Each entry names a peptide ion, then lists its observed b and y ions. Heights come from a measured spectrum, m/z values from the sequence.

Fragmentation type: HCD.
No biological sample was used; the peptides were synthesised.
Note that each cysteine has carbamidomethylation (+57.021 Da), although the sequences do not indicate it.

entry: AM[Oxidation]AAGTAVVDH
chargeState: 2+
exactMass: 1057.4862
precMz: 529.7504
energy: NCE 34
moz: [156.077, 219.080, 271.104, 290.117, 361.154, 370.172, 418.175, 469.241, 494.232, 540.278, 590.260, 641.325, 698.347, 769.384, 840.421]
intensity: [54, 100, 67, 73, 8, 52, 1, 18, 3, 15, 1, 8, 44, 32, 61]
assignment: ["y1", "b2", "y2", "b3", "b4", "y3", "b5", "y4", "y10++", "y5", "b7", "y6", "y7", "y8", "y9"]

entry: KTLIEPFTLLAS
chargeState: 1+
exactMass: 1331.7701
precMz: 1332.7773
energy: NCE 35
moz: [230.150, 290.171, 343.234, 403.255, 456.318, 504.303, 585.361, 682.413, 748.424, 829.482, 877.467, 930.529, 1043.614, 1156.698, 1227.735]
intensity: [12, 3, 17, 3, 31, 3, 100, 10, 51, 28, 6, 40, 59, 44, 28]
assignment: ["b2", "y3", "b3", "y4", "b4", "y5", "b5", "b6", "y7", "b7", "y8", "b8", "b9", "b10", "b11"]

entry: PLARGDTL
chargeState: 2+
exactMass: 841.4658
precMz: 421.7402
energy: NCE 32
moz: [132.102, 211.144, 233.150, 305.669, 356.193, 438.282, 561.299, 610.331, 632.336, 711.378, 745.420]
intensity: [15, 7, 4, 16, 4, 2, 4, 25, 94, 12, 100]
assignment: ["y1", "b2", "y2", "b6++", "b7++", "b4", "y5", "b6", "y6", "b7", "y7"]

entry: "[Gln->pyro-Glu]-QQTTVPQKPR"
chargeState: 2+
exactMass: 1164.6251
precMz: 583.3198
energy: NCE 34
moz: [175.119, 240.098, 272.172, 313.193, 341.146, 362.727, 400.267, 442.193, 463.775, 528.325, 625.378, 724.446, 825.494, 926.542]
intensity: [2, 9, 9, 15, 6, 3, 3, 7, 2, 3, 100, 8, 5, 3]
assignment: ["y1", "b2", "y2", "y5++", "b3", "y6++", "y3", "b4", "y8++", "y4", "y5", "y6", "y7", "y8"]

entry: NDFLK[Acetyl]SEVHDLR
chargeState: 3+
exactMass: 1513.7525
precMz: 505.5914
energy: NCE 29
moz: [175.119, 230.077, 270.648, 288.203, 320.182, 377.146, 403.230, 428.220, 488.243, 513.272, 540.289, 569.814, 639.357, 643.349, 700.862, 768.400, 855.432, 1025.537]
intensity: [12, 36, 3, 60, 3, 25, 12, 40, 5, 100, 26, 75, 19, 34, 12, 15, 54, 20]
assignment: ["y1", "b2", "y4++", "y2", "y5++", "b3", "y3", "y7++", "b8++", "y8++", "y4", "y9++", "y5", "y10++", "y11++", "y6", "y7", "y8"]

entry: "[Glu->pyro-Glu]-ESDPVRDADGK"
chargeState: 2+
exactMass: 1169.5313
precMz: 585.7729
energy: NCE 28
moz: [147.113, 204.134, 319.161, 390.198, 411.151, 429.227, 486.741, 505.225, 510.219, 661.326, 666.321, 781.348, 852.385, 857.448, 967.412, 1024.433]
intensity: [8, 78, 4, 12, 3, 100, 2, 2, 1, 3, 2, 11, 3, 1, 43, 7]
assignment: ["y1", "y2", "y3", "y4", "b4", "y8++", "y9++", "y5", "b5", "y6", "b6", "b7", "b8", "y8", "b9", "b10"]

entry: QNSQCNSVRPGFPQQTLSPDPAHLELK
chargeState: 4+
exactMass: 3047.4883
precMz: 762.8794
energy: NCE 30
moz: [147.113, 243.109, 260.197, 320.195, 330.141, 389.239, 404.240, 458.199, 461.753, 502.324, 510.280, 537.741, 553.796, 558.633, 610.338, 614.778, 639.382, 660.862, 688.312, 710.420, 736.839, 800.868, 807.472, 837.446, 864.439, 915.421, 922.499, 988.018, 1019.552, 1074.474, 1106.584, 1219.668, 1320.716, 1375.617]
intensity: [14, 15, 17, 4, 11, 5, 37, 6, 5, 12, 47, 4, 30, 7, 2, 4, 13, 5, 48, 5, 4, 18, 98, 11, 5, 10, 16, 5, 100, 7, 63, 22, 14, 7]
assignment: ["y1", "b2", "y2", "y5++", "b3", "y3", "y7++", "b4", "y8++", "y4", "y9++", "b9++", "y10++", "y15+++", "y11++", "b11++", "y5", "y12++", "b12++", "y6", "b13++", "b14++", "y7", "y15++", "y23+++", "b16++", "y8", "y18++", "y9", "b9", "y10", "y11", "y12", "b12"]

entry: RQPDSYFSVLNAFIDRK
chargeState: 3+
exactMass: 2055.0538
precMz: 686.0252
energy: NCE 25
moz: [303.214, 432.240, 488.782, 491.225, 531.325, 678.393, 689.841, 747.342, 749.430, 863.473, 976.557, 981.442, 1080.511]
intensity: [50, 25, 50, 25, 25, 75, 75, 50, 50, 100, 50, 25, 75]
assignment: ["y2", "y7++", "y8++", "b8++", "y4", "y5", "b12++", "b6", "y6", "y7", "y8", "b8", "b9"]

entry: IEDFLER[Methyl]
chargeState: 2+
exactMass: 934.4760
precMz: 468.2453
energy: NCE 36
moz: [189.135, 243.134, 318.177, 358.161, 431.261, 505.229, 578.330, 693.357, 822.399]
intensity: [53, 26, 14, 7, 18, 3, 68, 100, 74]
assignment: ["y1", "b2", "y2", "b3", "y3", "b4", "y4", "y5", "y6"]